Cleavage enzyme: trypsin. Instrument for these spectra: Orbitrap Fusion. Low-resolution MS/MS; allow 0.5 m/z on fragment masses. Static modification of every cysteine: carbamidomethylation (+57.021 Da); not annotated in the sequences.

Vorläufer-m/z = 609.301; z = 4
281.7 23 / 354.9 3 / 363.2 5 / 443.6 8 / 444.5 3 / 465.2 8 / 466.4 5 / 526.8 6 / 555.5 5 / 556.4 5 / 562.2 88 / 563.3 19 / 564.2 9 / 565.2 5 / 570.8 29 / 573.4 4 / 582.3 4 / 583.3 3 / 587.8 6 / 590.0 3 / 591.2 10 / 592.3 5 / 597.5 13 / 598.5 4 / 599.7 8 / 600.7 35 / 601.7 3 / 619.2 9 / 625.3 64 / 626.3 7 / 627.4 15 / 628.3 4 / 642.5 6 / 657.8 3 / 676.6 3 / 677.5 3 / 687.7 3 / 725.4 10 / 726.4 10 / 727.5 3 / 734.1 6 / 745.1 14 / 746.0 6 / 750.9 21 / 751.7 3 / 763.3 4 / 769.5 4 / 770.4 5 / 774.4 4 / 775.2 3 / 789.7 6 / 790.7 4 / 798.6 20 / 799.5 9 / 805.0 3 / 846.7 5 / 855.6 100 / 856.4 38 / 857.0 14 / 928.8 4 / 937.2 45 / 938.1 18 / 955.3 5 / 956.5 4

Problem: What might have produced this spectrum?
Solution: LAGTKPFIISHNGDSGNYPGCTK
How sure: 0.99

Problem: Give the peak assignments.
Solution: y4 at 465.2 | y5 at 562.2 | y5^2 at 281.7 | y6 at 725.4 | y21^3 at 750.9 | b14^2 at 726.4 | b16^2 at 798.6 | b17^2 at 855.6 | b17^3 at 570.8 | b18^2 at 937.2 | b18^3 at 625.3 | y5 iso1 at 563.3

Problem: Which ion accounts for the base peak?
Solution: Peak m/z 855.6 -> b17^2: the first 17 residues (LAGTKPFIISHNGDSGN), charge 2+.

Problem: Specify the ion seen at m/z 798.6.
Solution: The signal at m/z 798.6 corresponds to b16^2, namely the first 16 residues (LAGTKPFIISHNGDSG), charge 2+.

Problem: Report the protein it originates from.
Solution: glycerophosphodiester phosphodiesterase (KP509_08G056600, A0A8T2UE80), residues 403 to 425.

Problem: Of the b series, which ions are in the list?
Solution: b14, b16, b17 and b18.